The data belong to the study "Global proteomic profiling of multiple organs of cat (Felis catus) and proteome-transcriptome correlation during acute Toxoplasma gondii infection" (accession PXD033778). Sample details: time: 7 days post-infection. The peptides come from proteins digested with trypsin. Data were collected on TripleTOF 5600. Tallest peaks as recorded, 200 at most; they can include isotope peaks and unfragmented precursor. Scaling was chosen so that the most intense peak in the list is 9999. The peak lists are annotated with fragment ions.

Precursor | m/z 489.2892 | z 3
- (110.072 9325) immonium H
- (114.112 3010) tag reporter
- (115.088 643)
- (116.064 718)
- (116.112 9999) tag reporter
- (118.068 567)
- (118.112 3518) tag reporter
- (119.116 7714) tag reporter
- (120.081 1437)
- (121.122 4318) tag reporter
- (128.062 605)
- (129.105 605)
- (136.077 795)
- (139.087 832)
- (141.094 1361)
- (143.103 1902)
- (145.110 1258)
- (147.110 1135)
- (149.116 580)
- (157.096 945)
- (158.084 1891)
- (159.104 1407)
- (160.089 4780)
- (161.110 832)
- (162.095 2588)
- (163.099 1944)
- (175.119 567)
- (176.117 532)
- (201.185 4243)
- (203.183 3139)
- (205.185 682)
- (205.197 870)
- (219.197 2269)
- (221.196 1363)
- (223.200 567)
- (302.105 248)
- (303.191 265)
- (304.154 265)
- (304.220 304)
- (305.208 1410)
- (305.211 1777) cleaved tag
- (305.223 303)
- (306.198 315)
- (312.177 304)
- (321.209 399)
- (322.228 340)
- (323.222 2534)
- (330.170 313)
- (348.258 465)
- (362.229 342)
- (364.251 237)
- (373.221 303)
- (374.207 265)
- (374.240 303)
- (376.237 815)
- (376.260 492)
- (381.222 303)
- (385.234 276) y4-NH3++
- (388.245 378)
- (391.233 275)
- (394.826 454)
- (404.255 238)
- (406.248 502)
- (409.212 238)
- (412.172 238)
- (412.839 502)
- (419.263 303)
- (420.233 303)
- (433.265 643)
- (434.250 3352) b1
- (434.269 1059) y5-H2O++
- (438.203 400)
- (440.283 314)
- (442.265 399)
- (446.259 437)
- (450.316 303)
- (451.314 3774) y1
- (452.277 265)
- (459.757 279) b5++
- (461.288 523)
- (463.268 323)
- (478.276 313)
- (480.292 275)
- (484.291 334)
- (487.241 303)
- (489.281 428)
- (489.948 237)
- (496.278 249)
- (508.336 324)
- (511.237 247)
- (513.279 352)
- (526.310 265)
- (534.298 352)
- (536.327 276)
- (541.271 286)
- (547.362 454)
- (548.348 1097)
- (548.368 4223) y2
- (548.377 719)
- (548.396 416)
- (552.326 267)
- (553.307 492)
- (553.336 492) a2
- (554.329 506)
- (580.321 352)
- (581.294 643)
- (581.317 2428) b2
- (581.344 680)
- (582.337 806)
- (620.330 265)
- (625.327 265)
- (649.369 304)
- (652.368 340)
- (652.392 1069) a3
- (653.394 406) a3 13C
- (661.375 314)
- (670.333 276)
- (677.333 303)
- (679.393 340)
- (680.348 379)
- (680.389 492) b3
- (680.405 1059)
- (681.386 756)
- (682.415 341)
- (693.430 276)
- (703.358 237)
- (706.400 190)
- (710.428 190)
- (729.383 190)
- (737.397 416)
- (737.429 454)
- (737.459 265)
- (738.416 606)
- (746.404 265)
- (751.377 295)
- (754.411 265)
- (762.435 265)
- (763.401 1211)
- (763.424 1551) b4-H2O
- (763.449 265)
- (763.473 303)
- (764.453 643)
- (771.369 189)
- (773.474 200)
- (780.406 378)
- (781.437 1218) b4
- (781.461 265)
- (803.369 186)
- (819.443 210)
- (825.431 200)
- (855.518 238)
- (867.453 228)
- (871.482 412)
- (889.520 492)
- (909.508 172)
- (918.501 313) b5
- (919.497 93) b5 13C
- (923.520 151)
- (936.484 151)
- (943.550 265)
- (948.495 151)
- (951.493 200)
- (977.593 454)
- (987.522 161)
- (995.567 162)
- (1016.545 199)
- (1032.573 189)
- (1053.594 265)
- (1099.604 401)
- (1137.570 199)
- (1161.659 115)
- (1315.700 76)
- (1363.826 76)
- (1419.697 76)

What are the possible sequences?
[iTRAQ8plex]-EFVTHPK[iTRAQ8plex] (firm, 99%)

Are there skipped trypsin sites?
None.